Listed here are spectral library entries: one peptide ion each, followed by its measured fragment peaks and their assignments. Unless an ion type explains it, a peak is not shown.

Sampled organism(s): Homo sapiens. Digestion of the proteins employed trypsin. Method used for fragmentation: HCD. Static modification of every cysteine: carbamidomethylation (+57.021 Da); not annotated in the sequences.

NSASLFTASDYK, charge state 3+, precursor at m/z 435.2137
120.082;100 F immonium
129.103;34 y1-H2O
130.087;12 y1-NH3
131.082;2 int SA-CO
136.077;18 Y immonium
145.098;12 int TA-CO
147.114;20 y1
155.082;2 int TA-H2O
159.077;7 int SA
173.093;4 int TA
173.129;3 int SL-CO
174.089;8 a2
183.114;11 int SL-H2O
185.056;2 b2-NH3
201.125;3 int SL
202.084;12 b2
221.130;2 int FT-CO
231.115;2 int FT-H2O
249.124;2 int FT
256.095;4 b3-NH3
274.105;4 int ASD
292.168;13 y2-H2O
310.178;98 y2
330.183;9 int SLF-H2O
348.195;4 int SLF
425.206;3 y3
445.245;4 a5
455.229;12 b5-H2O
473.237;9 b5
512.239;27 y4
565.266;2 y5-H2O
583.277;27 y5
603.285;2 b6-NH3
620.305;4 b6
684.323;25 y6
813.383;14 y7-H2O
Estimated probability: 99%

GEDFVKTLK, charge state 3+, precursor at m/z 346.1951
102.055;33 E immonium
120.081;96 F immonium
129.102;100 y1-H2O
130.086;38 y1-NH3
147.113;62 y1
159.077;92 a2
187.071;41 b2
236.661;6 y4-NH3^2
242.186;5 y2-H2O
245.173;9 y4^2
260.197;18 y2
294.709;16 y5^2
302.099;5 b3
361.242;29 y3
368.243;32 y6^2
416.753;5 y7-H2O^2
425.755;63 y7^2
481.272;42 y8-H2O^2
489.338;38 y4
588.409;53 y5
Estimated probability: 99%

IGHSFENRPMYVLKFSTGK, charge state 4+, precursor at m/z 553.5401
110.071;54 H immonium
120.081;29 F immonium
129.102;100 y1-H2O
130.086;15 y1-NH3
136.076;25 Y immonium
147.113;15 y1
167.093;11 int GH-CO
171.112;6 b2
186.123;9 y2-H2O
195.088;36 int GH
204.134;24 y2
207.113;24 int SF-CO
225.098;14 int HS
235.108;6 int SF
242.186;8 int LK
264.109;10 int GHS-H2O
282.120;7 int GHS
287.171;5 y3-H2O
290.161;11 b3-H2O
305.182;25 y3
308.171;19 b3
325.677;5 y6-NH3^2
334.194;6 y6^2
374.205;5 y4-H2O
390.734;4 y7^2
392.213;37 y4
395.203;5 b4
471.232;4 b8^2
491.229;4 int PMYV
511.014;9 y17^4
511.266;12 y17^4+i
514.283;6 y13^3
521.272;16 y5-H2O
525.270;5 y18^4
525.516;8 y18^4+i
539.282;82 y5
576.274;4 b10-H2O^2
585.279;14 b10^2
635.325;9 y16^3
649.372;6 y6-H2O
653.308;8 b6-H2O
657.809;5 b11-H2O^2
658.300;7 b11-NH3^2
666.810;25 b11^2
707.338;5 b12-H2O^2
707.840;6 b12-H2O^2+i
716.345;12 b12^2
716.847;12 b12^2+i
770.919;6 y13^2
780.460;20 y7
835.442;6 y14^2
879.528;5 y8
952.489;10 y16^2
Estimated probability: 99%

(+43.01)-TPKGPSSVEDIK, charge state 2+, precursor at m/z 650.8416
102.055;4 E immonium
127.087;71 int GP-CO
129.102;79 y1-H2O
130.086;35 y1-NH3
145.061;4 b1
147.113;74 y1
155.082;8 int GP
185.092;4 int PS
186.124;7 int KG
187.108;7 int SV
201.124;7 int VE-CO
214.119;5 a2
226.155;17 int PK
229.119;5 int VE
242.113;4 b2
242.186;8 y2-H2O
245.077;8 int ED
260.197;84 y2
283.176;4 int PKG
329.146;4 int GPSS
344.145;5 int VED
352.198;6 b3-H2O
353.182;22 b3-NH3
370.209;17 b3
375.224;19 y3
410.204;13 b4-NH3
427.230;10 b4
431.177;5 int SVED
437.729;6 y8^2
486.256;6 y4-H2O
500.235;5 int PSSVE
504.267;19 y4
578.814;4 y11^2
603.336;7 y5
615.262;23 int PSSVED
680.337;6 b7-H2O
690.368;15 y6
777.400;15 y7
874.454;39 y8
913.465;10 y9-H2O
931.476;100 y9
1024.460;7 b10-NH3
1041.484;6 b10
1059.569;16 y10
Estimated probability: 99%